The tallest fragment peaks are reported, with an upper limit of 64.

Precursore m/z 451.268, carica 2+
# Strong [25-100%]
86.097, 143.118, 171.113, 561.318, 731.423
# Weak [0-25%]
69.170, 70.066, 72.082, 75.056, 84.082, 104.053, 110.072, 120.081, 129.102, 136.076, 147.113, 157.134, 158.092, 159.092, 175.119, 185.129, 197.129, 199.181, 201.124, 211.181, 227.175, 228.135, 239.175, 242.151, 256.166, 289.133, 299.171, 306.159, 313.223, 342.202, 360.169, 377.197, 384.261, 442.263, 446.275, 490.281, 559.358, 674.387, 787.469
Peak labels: 175.119 -> y1; 306.159 -> y2; 377.197 -> y3; 490.281 -> y4; 561.318 -> y5; 731.423 -> y7; 171.113 -> b2; 228.135 -> b3; 158.092 -> y1-NH3; 289.133 -> y2-NH3; 360.169 -> y3-NH3; 143.118 -> a2; 442.263 -> precursor-H2O^2+; 157.134 -> internal-LA-CO; 185.129 -> internal-LA; 242.151 -> internal-GLA; 256.166 -> internal-AIA; 86.097 -> imm L/I; 104.053 -> imm M
ID: GIGLAIAMR
Match confidence: 99%
Other contenders: none
Theoretical neutral mass: 900.5215 Da | Explained intensity: 76% | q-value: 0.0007 | Neutral mass: 900.521 Da | Residues the ladder does not order: G1-I2

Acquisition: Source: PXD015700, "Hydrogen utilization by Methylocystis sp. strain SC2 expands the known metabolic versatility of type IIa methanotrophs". organism=Methylocystis hydrogenophila. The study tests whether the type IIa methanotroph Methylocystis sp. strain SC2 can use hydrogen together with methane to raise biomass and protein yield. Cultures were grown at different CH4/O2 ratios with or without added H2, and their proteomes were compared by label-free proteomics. The protease used was trypsin. The mass spectrometer was Q Exactive.